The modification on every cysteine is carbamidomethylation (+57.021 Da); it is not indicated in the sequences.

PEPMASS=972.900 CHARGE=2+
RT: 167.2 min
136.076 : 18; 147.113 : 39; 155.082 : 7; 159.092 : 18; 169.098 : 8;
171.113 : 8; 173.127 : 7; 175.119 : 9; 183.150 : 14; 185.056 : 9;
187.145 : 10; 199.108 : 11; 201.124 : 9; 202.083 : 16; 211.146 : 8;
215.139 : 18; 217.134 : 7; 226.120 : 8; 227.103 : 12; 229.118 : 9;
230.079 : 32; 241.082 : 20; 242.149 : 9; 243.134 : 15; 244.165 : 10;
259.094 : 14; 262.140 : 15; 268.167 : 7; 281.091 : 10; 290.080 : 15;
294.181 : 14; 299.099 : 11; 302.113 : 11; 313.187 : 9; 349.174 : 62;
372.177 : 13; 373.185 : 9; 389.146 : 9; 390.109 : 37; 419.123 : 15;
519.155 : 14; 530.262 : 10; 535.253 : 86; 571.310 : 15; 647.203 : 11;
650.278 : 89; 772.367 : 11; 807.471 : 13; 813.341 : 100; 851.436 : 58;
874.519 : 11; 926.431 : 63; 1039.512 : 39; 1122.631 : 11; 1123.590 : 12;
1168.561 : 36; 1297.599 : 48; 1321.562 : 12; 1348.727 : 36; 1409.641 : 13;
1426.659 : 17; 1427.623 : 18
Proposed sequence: NDCEEEELLYDWSDK, 0.99
Modifications: only the fixed ones | Molecular formula: C82H117N19O34S | Theoretical neutral mass: 1943.7731 Da | Bonds covered: 13 of 14 | Species: Homo sapiens | Neutral mass: 1943.785 Da
Peak annotations:
m/z 136.076: imm. Y
m/z 147.113: y1
m/z 159.092: imm. W
m/z 202.083: a2
m/z 215.139: EL-CO internal
m/z 230.079: b2
m/z 241.082: EE-H2O internal
m/z 243.134: EL internal
m/z 259.094: EE internal
m/z 262.140: y2
m/z 290.080: CE internal
m/z 302.113: DW internal
m/z 349.174: y3
m/z 372.177: EEL internal
m/z 389.146: DWS internal
m/z 390.109: b3
m/z 419.123: CEE internal
m/z 519.155: b4
m/z 535.253: y4
m/z 650.278: y5
m/z 813.341: y6
m/z 926.431: y7
m/z 1039.512: y8
m/z 1168.561: y9
m/z 1297.599: y10
m/z 1426.659: y11

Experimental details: Taxon: Homo sapiens. Conditions of this sample: material: colon mucosa biopsy (sigmoid); clinical group: healthy control; method: nanoLC C18, Q Exactive Plus, positive DDA, label-free. Precursor fragmentation: HCD.